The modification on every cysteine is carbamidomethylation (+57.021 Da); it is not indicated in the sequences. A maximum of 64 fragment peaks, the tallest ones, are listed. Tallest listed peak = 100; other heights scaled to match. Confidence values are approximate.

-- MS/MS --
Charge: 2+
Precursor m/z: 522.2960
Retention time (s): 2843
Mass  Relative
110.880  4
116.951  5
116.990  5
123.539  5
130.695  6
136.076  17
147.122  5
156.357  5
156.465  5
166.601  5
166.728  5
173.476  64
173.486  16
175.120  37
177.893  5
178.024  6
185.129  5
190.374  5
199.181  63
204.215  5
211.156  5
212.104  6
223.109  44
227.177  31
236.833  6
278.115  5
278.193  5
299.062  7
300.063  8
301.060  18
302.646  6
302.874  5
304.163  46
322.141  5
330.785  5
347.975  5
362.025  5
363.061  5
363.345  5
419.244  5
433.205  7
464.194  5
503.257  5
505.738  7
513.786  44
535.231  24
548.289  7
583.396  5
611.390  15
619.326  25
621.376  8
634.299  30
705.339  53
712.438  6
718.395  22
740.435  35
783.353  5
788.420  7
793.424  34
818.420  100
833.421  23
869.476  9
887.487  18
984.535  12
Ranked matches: {"RVLLEEER": "almost certain"}
PTMs: none
Precursor error: +0.3 ppm
Intensity explained: 23%
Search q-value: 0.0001
Protein: Small ribosomal subunit protein bS1 (rpsA, Q726F8)
Neutral mass: 1042.577 Da
Residues whose order the peaks leave open: L3-E5
Assigned peaks: 175.12 is y1 | 304.16 is y2 | 433.21 is y3 | 513.79 is parent-NH3 2+ | 583.40 is a5 | 611.39 is b5 | 712.44 is a6 | 740.44 is b6 | 788.42 is y6 | 869.48 is b7 | 887.49 is y7
Likely interfering peptide: NPDVAELMR, 2+, precursor 522.76. Ions: 212.10 is b2 | 419.24 is y3 | 548.29 is y4 | 619.33 is y5 | 718.40 is y6 | 833.42 is y7

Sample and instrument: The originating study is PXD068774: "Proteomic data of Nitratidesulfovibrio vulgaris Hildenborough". Sample from Nitratidesulfovibrio vulgaris str. Hildenborough. Conditions of this sample: strain: Hildenborough DSM 644; material: whole cell pellet; treatment: no sulfamethoxazole; dose: 0 µM; medium: hydrogen, acetate, sulfate; time: day 31, late stationary phase; extract: tryptic digest of crude extract. Peptides were generated by digestion with trypsin. Instrument = Orbitrap Fusion; fragmentation = HCD.